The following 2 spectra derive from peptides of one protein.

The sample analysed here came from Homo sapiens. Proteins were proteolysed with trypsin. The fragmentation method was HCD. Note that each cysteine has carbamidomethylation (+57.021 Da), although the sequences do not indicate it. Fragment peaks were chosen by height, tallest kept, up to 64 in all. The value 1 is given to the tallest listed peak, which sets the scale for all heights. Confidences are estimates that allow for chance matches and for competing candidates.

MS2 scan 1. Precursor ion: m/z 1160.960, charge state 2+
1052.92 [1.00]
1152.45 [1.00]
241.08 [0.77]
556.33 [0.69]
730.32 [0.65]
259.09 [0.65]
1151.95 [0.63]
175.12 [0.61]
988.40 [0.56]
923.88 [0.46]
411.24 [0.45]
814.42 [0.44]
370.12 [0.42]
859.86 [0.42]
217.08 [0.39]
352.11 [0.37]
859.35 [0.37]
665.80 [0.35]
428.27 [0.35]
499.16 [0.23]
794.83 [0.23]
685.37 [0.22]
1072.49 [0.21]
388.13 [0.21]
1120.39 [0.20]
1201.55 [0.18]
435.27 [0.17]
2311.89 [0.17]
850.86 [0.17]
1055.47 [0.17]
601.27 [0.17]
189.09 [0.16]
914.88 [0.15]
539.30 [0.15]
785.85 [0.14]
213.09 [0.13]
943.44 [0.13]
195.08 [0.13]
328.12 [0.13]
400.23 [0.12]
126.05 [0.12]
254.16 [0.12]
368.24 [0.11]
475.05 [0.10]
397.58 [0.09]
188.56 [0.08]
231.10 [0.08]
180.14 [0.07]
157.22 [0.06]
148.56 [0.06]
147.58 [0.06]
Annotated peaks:
mz,ion
175.12,y1 +R
428.27,y3 +PR
556.33,y4 +Q
685.37,y5 +E
814.42,y6 +E
943.44,y7 +E
1072.49,y8 +E
1201.55,y9 +E
601.27,y9++
665.80,y10++ +E
730.32,y11++ +E
794.83,y12++ +E
859.35,y13++ +E
923.88,y14++ +E
988.40,y15++ +E
1052.92,y16++ +E
217.08,b2 +SE
1120.39,b9
411.24,y3-NH3
539.30,y4-NH3
1055.47,y8-NH3
785.85,y12-H2O++
850.86,y13-NH3++
914.88,y14-H2O++
328.12,b3-H2O
189.09,a2
1151.95,p-H2O++
1152.45,p-NH3++
231.10,EE-CO internal
241.08,EE-H2O internal
254.16,PR internal
259.09,EE internal
370.12,EEE-H2O internal
388.13,EEE internal
Best candidate: SEEEEEEEEEEEEEQPRR, 0.99

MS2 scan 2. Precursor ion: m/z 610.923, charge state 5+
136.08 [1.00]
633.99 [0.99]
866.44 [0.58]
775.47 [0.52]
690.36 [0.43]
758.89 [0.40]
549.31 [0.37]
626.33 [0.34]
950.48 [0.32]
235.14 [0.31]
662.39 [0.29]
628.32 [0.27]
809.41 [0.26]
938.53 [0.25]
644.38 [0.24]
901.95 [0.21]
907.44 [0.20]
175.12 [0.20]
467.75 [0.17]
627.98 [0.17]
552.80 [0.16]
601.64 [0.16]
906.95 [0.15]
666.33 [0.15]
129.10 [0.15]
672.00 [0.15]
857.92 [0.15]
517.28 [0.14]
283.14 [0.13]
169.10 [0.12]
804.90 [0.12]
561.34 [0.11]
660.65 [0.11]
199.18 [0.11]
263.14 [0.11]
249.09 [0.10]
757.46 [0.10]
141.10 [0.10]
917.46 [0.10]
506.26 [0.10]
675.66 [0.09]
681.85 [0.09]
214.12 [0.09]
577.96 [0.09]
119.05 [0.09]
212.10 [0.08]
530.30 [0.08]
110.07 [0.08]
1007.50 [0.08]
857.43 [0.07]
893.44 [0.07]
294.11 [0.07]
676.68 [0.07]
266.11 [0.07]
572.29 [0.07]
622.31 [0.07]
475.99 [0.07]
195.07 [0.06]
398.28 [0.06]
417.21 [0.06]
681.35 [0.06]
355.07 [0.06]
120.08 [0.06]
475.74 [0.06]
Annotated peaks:
mz,ion
175.12,y1 +R
549.31,y4 +QFV
467.75,y8++
517.28,y9++ +V
552.80,y10++ +A
626.33,y11++ +F
690.36,y12++ +Q
758.89,y13++ +H
506.26,y13+++
809.41,y14++ +T
866.44,y15++ +N
577.96,y15+++
901.95,y16++ +A
601.64,y16+++
950.48,y17++ +P
633.99,y17+++
1007.50,y18++ +N
672.00,y18+++
398.28,b4
561.34,b5 +Y
662.39,b6 +T
775.47,b7 +I
938.53,b8 +Y
917.46,y8-NH3
681.35,y12-H2O++
681.85,y12-NH3++
857.43,y15-H2O++
857.92,y15-NH3++
893.44,y16-NH3++
644.38,b6-H2O
757.46,b7-H2O
141.10,PA-CO internal
169.10,PA internal
212.10,NP internal
214.12,VN internal
235.14,YV-CO internal
263.14,YV internal
283.14,NPA internal
110.07,imm H
120.08,imm F
136.08,imm Y
Best candidate: KVGLYTIYVNPANTHQFAVGGRDQFVR, 0.99

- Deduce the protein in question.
  DDB1- and CUL4-associated factor 8 (DCAF8, Q5TAQ9).

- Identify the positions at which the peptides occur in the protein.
  SEEEEEEEEEEEEEQPRR (99-116), KVGLYTIYVNPANTHQFAVGGRDQFVR (331-357).

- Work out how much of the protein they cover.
  They cover 45 of 597 residues (8%).